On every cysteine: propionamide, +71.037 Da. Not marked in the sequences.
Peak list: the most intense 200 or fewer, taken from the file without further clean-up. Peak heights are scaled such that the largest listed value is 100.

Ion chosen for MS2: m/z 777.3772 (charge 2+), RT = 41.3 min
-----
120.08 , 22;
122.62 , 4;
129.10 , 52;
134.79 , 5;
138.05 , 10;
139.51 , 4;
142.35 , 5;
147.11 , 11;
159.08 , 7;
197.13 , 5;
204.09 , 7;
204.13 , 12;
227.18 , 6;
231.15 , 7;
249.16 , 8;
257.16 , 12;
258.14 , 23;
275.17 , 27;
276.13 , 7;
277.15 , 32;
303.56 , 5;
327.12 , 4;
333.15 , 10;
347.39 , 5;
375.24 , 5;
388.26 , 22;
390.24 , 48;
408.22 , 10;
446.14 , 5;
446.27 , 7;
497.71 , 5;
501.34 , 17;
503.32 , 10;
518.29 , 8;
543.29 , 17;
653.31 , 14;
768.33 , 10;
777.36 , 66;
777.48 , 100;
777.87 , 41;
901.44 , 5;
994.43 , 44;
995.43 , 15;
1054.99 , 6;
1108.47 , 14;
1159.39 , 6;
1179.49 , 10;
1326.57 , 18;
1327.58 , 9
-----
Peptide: KVFANPEDCAGFGK
Certainty: 0.99
Also possible: none
Modifications: only the fixed ones | Elemental formula: C69H104N18O21S | Calculated monoisotopic mass: 1552.7344 Da | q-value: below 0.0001 | Protein: Microsomal glutathione S-transferase 1 (MGST1, Q64L89) | Measured neutral mass: 1552.740 Da
Ion assignments: 129.10 [y1-H2O], 994.43 [y9], 120.08 [imm F], 1326.57 [y12], 543.29 [b5-NH3], 995.43 [y9 isotope], 1108.47 [y10], 653.31 [y6], 204.13 [y2], 147.11 [y1], 333.15 [FAN internal], 408.22 [y4], 1179.49 [y11], 768.33 [y7], 1327.58 [y12 isotope], 446.27 [b4], 276.13 [AGF internal], 375.24 [b3], 901.44 [b8], 497.71 [y9^2]

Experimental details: The origin of the sample is Bos taurus. The sample was digested using trypsin. Source instrument: Q Exactive HF.